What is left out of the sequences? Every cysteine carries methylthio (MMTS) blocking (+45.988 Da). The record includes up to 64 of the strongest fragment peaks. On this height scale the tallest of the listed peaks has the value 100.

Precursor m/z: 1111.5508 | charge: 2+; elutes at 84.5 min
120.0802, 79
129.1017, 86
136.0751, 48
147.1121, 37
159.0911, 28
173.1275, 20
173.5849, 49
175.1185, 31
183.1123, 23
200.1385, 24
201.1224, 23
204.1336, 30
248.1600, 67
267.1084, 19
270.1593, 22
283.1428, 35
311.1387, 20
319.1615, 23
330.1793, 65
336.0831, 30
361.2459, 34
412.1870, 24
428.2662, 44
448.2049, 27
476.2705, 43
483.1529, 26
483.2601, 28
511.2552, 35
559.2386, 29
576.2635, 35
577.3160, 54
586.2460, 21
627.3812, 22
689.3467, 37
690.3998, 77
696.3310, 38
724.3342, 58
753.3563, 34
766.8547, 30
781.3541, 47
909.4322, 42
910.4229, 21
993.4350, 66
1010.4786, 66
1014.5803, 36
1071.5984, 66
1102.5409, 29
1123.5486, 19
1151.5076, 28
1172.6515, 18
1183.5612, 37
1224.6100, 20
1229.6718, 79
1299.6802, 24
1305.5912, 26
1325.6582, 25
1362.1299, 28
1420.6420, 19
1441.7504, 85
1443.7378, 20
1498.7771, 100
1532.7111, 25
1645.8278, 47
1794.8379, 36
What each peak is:
ion	m/z
y1 +K	147.1121
y2 +T	248.1600
y3 +I	361.2459
y4 +D	476.2705
y5 +T	577.3160
y6 +L	690.3998
y9 +PNI	1014.5803
y10 +G	1071.5984
y11 +T	1172.6515
y12 +G	1229.6718
y14 +PD	1441.7504
y15 +G	1498.7771
y16 +F	1645.8278
y17 +C	1794.8379
b3 +KIW	428.2662
b5 +CF	724.3342
b6 +G	781.3541
b8 +PD	993.4350
b10 +GT	1151.5076
b10++	576.2635
b12 +GP	1305.5912
b14 +NI	1532.7111
b14++	766.8547
y1-H2O	129.1017
a5	696.3310
a6	753.3563
p-H2O++	1102.5409
internal-WC	336.0831
internal-WCF	483.1529
imm. F	120.0802
imm. W	159.0911
Suggested sequence: KIWCFGPDGTGPNILTDITK - confident
Chemical formula: C100H156N24O29S2
Precursor mass error: -1.8 ppm
Share of listed intensity explained: 60%
Cleavages seen: 15 of 19
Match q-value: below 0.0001
Protein: Elongation factor 2 (Eef2, P58252)
Location: 648-667
Observed mass: 2221.087 Da
Residues whose order the peaks leave open: K1-W3, P7-D8, N13-I14

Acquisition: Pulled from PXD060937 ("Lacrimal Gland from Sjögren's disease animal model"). The specimen is from Mus musculus. The study compares the lacrimal gland proteome of a mouse model of Sjögren's disease and aqueous-deficient dry eye with wild-type control mice. Lacrimal glands from 38-week-old male NOD-derived NOR/LtJ mice and age- and sex-matched BALB/c controls were analysed by label-free quantitative proteomics. Experimental condition: material: lacrimal gland; strain: BALB/c; health: healthy control; time: 38 weeks of age; extract: urea lysate, S-Trap tryptic digest. Digestion: trypsin. MS/MS on Orbitrap Fusion ETD, fragmentation by HCD.